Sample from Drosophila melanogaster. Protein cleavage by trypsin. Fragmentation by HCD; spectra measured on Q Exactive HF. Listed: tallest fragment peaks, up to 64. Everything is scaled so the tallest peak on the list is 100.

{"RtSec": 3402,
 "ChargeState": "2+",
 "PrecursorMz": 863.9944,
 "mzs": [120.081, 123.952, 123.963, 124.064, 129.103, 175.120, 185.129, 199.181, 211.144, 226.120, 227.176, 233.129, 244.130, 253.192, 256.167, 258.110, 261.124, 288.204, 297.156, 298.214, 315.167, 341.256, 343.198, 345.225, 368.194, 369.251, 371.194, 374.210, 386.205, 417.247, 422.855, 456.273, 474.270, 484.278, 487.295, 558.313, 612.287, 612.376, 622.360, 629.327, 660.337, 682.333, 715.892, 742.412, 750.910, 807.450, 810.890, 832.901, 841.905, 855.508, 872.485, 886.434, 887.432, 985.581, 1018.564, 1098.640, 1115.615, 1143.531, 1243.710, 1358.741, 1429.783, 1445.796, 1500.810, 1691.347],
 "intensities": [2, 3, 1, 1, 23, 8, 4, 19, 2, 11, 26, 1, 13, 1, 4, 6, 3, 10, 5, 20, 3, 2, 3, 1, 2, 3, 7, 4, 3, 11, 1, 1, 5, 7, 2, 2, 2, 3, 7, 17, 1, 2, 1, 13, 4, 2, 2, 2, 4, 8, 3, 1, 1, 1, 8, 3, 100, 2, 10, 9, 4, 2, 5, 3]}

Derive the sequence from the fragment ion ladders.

The precursor sits at m/z 863.9944 with charge 2+, so the neutral mass is 1725.974 Da.

y ions, from the C-terminus, starting at water plus a proton (19.018):
y1 175.120: +156.102 = R
y2 288.204: +113.084 = L/I
y3 417.247: +129.043 = E
y5 629.327: +212.080 = a gap that may be D + P (this step gives no order)
y6 742.412: +113.085 = L/I
y8 1018.564: +276.152 = a gap that may be L/I + Y (this step gives no order)
y9 1115.615: +97.051 = P
y10 1243.710: +128.095 = K
y11 1358.741: +115.031 = D
y12 1429.783: +71.042 = A
y13 1500.810: +71.027 = A
MH+ minus the last y ion: 226.17 = maybe L/I + L/I

In the b series, reading runs from the N-terminus and begins at a proton (1.007):
b2 227.176: +226.169 = maybe L/I + L/I
b3 298.214: +71.038 = A
b4 369.251: +71.037 = A
b5 484.278: +115.027 = D
b6 612.376: +128.098 = K
b8 872.485: +260.109 = a gap that may be L/I + M(+15.99), or P + Y (this step gives no order)
b9 985.581: +113.096 = L/I

Joining the ladders at b 872.485 and y 1018.564: 163.06 = Y

These singly charged ions give only part of the sequence: (226.169 Da)AADKPYLL(212.080 Da)ELR. Each L may be isoleucine.

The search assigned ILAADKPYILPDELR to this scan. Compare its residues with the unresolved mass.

226.169: IL, 226.168 by calculation
212.080: PD, 212.080 by calculation
Its calculated mass is 1725.967 Da, and the precursor gives 1725.974.

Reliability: 0.99
Peak annotations: y1 +R at 175.120 | y2 +L at 288.204 | y3 +E at 417.247 | y5 +PD at 629.327 | y6 +L at 742.412 | y8 +YI at 1018.564 | y9 +P at 1115.615 | y9(2+) at 558.313 | y10 +K at 1243.710 | y10(2+) at 622.360 | y11 +D at 1358.741 | y12 +A at 1429.783 | y13 +A at 1500.810 | y13(2+) at 750.910 | y14(2+) +L at 807.450 | b2 +IL at 227.176 | b3 +A at 298.214 | b4 +A at 369.251 | b5 +D at 484.278 | b6 +K at 612.376 | b8 +PY at 872.485 | b9 +I at 985.581 | a2 at 199.181 | a4 at 341.256 | int(LA) at 185.129 | int(LP) at 211.144 | int(PY-CO) at 233.129 | int(DK) at 244.130 | int(LAA) at 256.167 | int(AAD) at 258.110 | int(PY) at 261.124 | int(ADK) at 315.167 | int(LAAD) at 371.194 | int(PYI) at 374.210 | int(AADK) at 386.205 | int(PYIL) at 487.295